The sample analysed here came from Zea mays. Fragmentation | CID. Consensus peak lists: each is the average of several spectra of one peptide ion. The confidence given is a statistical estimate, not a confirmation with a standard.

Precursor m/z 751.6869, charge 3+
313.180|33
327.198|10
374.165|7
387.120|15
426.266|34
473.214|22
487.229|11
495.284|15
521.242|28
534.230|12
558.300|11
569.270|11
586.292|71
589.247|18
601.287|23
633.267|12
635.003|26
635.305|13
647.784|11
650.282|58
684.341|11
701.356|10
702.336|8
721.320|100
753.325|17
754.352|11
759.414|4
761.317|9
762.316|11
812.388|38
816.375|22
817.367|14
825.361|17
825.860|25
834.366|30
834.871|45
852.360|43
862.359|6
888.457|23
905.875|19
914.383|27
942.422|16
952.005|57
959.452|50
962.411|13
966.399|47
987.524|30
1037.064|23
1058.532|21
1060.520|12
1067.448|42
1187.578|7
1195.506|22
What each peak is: 521.242 y(4) | 650.282 y(5) +E | 721.320 y(6) +A | 852.360 y(7) +M | 966.399 y(8) +N | 1067.448 y(9) +T | 534.230 y(9)^2+ | 1195.506 y(10) +Q | 647.784 y(11)^2+ +V | 834.366 y(14)^2+ +PEF | 914.383 y(15)^2+ +C(+57.02) | 313.180 b(3) +VNV | 426.266 b(4) +L | 586.292 b(5) +C(+57.02) | 812.388 b(7) +PE | 959.452 b(8) +F | 1058.532 b(9) +V | 633.267 y(5)-NH3 | 589.247 y(10)-H2O^2+ | 825.361 y(14)-H2O^2+ | 825.860 y(14)-NH3^2+ | 905.875 y(15)-NH3^2+ | 962.411 y(16)-NH3^2+ | 569.270 b(5)-NH3 | 942.422 b(8)-NH3 | 558.300 a(5) | 327.198 internal NVL | 374.165 internal PEF | 487.229 internal NVLC(+57.02) | 601.287 internal PEFVQ | 702.336 internal PEFVQT | 834.871 y(14)^2+ 13C
Suggested sequence: VNVLC(+57.02)PEFVQTNMAEQMSR [confident, 99%]
Modified residues: carbamidomethylation on C5 | Formula: C94H153N27O31S3 | Residues whose order the peaks leave open: V1-V3, P6-E7, Q16-R19